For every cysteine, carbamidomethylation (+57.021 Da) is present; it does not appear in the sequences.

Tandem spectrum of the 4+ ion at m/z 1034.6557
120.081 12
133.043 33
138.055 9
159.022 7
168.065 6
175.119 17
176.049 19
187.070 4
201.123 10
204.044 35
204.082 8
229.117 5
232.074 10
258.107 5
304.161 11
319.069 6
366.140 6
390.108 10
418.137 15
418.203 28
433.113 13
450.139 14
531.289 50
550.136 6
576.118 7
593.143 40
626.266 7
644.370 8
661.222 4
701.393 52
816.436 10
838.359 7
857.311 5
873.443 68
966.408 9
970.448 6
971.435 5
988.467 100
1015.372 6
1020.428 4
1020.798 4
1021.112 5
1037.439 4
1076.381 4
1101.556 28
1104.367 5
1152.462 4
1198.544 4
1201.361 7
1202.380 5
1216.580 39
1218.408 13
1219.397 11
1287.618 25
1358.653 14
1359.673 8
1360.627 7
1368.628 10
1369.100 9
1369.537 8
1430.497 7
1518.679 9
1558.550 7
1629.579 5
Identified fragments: y1 +R (175.119); y2 +E (304.161); y3 +N (418.203); y4 +L (531.289); y5 +I (644.370); y6 +G (701.393); y8 +GD (873.443); y9 +D (988.467); y10 +I (1101.556); y11 +D (1216.580); y12 +A (1287.618); y13 +A (1358.653); y14 +C (1518.679); b1 +[Carbamyl]-C (204.044); b2 +D (319.069); b3 +N (433.113); b4 +C (593.143); b8 (1104.367); b9 +N (1218.408); b11 +PD (1430.497); b12 +Q (1558.550); b13 +A (1629.579); y9-H2O (970.448); y9-NH3 (971.435); b4-NH3 (576.118); a1 (176.049); int. AD (187.070); int. DI-CO (201.123); int. AC-CO (204.082); int. DI (229.117); int. AC (232.074); int. AAD (258.107); int. DNC (390.108); int. DACA (418.137); int. PYNHN (626.266); imm. C(cam) (133.043)
Peptide: [Carbamyl]-CDNCPYNHNPDQADTDNNGEGDACAADIDGDGILNER
Estimated confidence: 0.90
Chemical formula: C160H239N53O71S3; Mass error: +1.3 ppm; Share of listed intensity explained: 79%; Backbone bonds with an ion: 22 of 36; Source protein: Thrombospondin-1 (THBS1, P07996); Position in protein: 774-810

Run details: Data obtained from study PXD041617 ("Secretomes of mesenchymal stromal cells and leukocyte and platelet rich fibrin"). Sample species: Homo sapiens. Conditioned media (48 h supplement-free culture or L-PRF), 3 kDa ultrafiltration, BCA assay, 10 µg protein trypsin digested; 0.5 µg peptides on Ultimate 3000 nano-LC with Orbitrap Exploris 480, label-free quantitation. The sample: material: L-PRF conditioned medium; extract: conditioned medium, 3 kDa ultrafiltration. Cleaved with trypsin. Precursor fragmentation: HCD.